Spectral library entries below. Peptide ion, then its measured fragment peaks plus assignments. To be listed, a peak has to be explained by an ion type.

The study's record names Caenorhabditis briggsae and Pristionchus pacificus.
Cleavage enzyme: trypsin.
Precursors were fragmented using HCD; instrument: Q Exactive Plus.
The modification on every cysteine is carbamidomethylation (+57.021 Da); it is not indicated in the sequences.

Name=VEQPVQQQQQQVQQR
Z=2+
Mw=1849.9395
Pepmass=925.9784
Mass|Rel. Int.|Annotation
169.13|5.5|internal-PV-CO
175.12|15.3|y1
197.13|4.1|internal-PV
201.12|7.9|a2
229.12|15.5|b2
258.11|4.7|internal-EQ
303.18|17.1|y2
325.19|21.3|internal-QPV
357.18|24.0|b3
431.24|46.7|y3
453.25|8.3|internal-QPVQ
454.23|5.6|b4
530.31|19.1|y4
553.30|9.3|b5
581.30|4.8|internal-PVQQQ
641.32|7.6|y10-NH3(2+)
649.83|5.8|y10(2+)
658.36|18.0|y5
681.36|8.3|b6
739.38|22.9|y12-NH3(2+)
747.89|100.0|y12(2+)
786.42|20.5|y6
809.42|6.1|b7
811.92|19.9|y13(2+)
914.48|23.2|y7
917.47|6.6|p-NH3(2+)
937.47|6.0|b8
1042.54|26.0|y8
1153.58|6.1|y9-NH3
1170.60|32.5|y9
1281.63|6.3|y10-NH3
1298.66|31.0|y10
1397.72|5.0|y11
1494.78|39.2|y12
Probability correct: 0.99

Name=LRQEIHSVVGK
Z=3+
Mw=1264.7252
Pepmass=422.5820
Mass|Rel. Int.|Annotation
110.07|100.0|imm(H)
129.10|85.3|y1-H2O
130.09|44.6|y1-NH3
147.11|45.4|y1
186.12|13.4|y2-H2O
187.11|15.8|y2-NH3
204.13|36.3|y2
303.20|20.9|y3
313.68|44.0|y6(2+)
370.23|18.1|y7(2+)
389.22|50.6|b6(2+)
416.58|54.3|p-H2O(3+)
432.74|81.3|b7(2+)
473.26|56.0|b8-H2O(2+)
482.27|24.1|b8(2+)
489.30|40.3|y5
527.29|55.4|b4
531.81|9.9|b9(2+)
560.32|22.3|b10(2+)
626.36|13.7|y6
640.38|41.6|b5
Probability correct: 0.99

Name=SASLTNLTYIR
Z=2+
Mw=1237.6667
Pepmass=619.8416
Mass|Rel. Int.|Annotation
86.10|69.0|imm(L/I)
131.08|50.0|a2
136.08|18.1|imm(Y)
159.08|56.9|b2
173.13|31.5|internal-SL-CO
175.12|30.5|y1
201.12|21.6|internal-SL
228.10|36.2|b3-H2O
228.13|7.8|internal-NL
246.11|51.8|b3
288.20|11.4|y2
341.18|16.4|b4-H2O
451.27|19.6|y3
531.80|27.3|y9-H2O(2+)
552.31|48.9|y4
611.33|8.9|p-NH3(2+)
665.40|24.2|y5
779.44|55.4|y6
880.49|100.0|y7
993.58|18.4|y8
1080.61|31.4|y9
Probability correct: 0.99

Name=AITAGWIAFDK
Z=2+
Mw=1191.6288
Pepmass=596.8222
Mass|Rel. Int.|Annotation
84.08|11.9|imm(K-NH3)
86.10|100.0|imm(L/I)
120.08|32.5|imm(F)
129.10|15.4|y1-H2O
130.09|9.3|y1-NH3
145.10|7.9|internal-TA-CO
147.11|18.9|y1
157.13|53.1|a2
159.09|9.8|imm(W)
173.09|11.5|internal-TA
185.13|23.8|b2
197.13|10.0|internal-IT-H2O
215.14|22.7|internal-IT
268.17|8.6|b3-H2O
480.25|7.3|y4
836.43|17.7|y7
907.47|10.2|y8
1008.51|22.3|y9
Probability correct: 0.99